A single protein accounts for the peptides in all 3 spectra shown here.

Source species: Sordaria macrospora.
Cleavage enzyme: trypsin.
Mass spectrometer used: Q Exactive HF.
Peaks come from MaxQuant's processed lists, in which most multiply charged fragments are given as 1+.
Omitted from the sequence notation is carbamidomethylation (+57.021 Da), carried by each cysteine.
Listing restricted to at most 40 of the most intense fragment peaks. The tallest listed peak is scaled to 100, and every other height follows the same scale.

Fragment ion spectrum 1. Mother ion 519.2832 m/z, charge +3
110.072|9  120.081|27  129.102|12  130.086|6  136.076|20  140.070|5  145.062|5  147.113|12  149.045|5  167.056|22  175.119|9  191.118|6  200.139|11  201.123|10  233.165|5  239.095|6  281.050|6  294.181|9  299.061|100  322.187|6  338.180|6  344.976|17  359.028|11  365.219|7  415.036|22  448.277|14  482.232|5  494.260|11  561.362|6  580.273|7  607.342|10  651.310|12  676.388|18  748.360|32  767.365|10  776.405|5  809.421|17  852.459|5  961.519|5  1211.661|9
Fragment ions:
| m/z | ion |
|---|---|
| 147.113 | y1+ |
| 448.277 | y4+ |
| 561.362 | y5+ |
| 676.388 | y6+ |
| 961.519 | y9+ |
| 1211.661 | y11+ |
| 145.062 | b2+ |
| 482.232 | b5+ |
| 767.365 | b8+ |
| 129.102 | y1-H2O+ |
| 130.086 | y1-NH3+ |
| 110.072 | imm(H) |
First choice: SGSIHIDGIDISTIK
Probability correct: 99%

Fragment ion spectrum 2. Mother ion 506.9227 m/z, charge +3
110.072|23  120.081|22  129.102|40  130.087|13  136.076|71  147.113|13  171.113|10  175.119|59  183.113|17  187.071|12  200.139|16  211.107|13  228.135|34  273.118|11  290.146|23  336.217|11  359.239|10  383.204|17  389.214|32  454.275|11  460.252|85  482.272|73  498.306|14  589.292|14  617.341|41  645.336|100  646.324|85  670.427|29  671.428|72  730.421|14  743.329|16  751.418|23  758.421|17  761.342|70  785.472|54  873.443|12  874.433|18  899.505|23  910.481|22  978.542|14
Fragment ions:
| m/z | ion |
|---|---|
| 175.119 | y1+ |
| 290.146 | y2+ |
| 389.214 | y3+ |
| 460.252 | y4+ |
| 589.292 | y5+ |
| 761.342 | y7+ |
| 874.433 | y8+ |
| 383.204 | b3+ |
| 482.272 | b4+ |
| 645.336 | b5+ |
| 758.421 | b6+ |
| 873.443 | b7+ |
| 273.118 | y2-NH3+ |
| 743.329 | y7-H2O+ |
| 454.275 | a4+ |
| 617.341 | a5+ |
| 730.421 | a6+ |
| 171.113 | int. AV |
| 187.071 | int. GE |
| 136.076 | imm(Y) |
First choice: RPEVYIDGEAVDR
Probability correct: 99%

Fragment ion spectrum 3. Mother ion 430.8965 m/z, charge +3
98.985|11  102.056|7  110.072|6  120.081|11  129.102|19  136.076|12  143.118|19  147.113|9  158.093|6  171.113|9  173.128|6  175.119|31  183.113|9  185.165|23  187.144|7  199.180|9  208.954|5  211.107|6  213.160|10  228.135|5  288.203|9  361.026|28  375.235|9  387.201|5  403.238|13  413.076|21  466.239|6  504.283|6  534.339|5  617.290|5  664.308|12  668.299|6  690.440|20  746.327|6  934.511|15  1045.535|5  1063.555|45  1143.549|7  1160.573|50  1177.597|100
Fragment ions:
| m/z | ion |
|---|---|
| 175.119 | y1+ |
| 288.203 | y2+ |
| 534.339 | y4+ |
| 690.440 | y5+ |
| 403.238 | y6++ |
| 934.511 | y7+ |
| 1063.555 | y8+ |
| 1177.597 | y9+ |
| 228.135 | b2+ |
| 158.093 | y1-NH3+ |
| 1045.535 | y8-H2O+ |
| 1160.573 | y9-NH3+ |
| 211.107 | b2-NH3+ |
| 185.165 | int. VL-CO |
| 213.160 | int. VL |
| 102.056 | imm(E) |
| 120.081 | imm(F) |
First choice: LNEEDRFVLR
Probability correct: 99%

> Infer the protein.
Uncharacterized protein (SMACR_01630, A0A8S8ZWR4).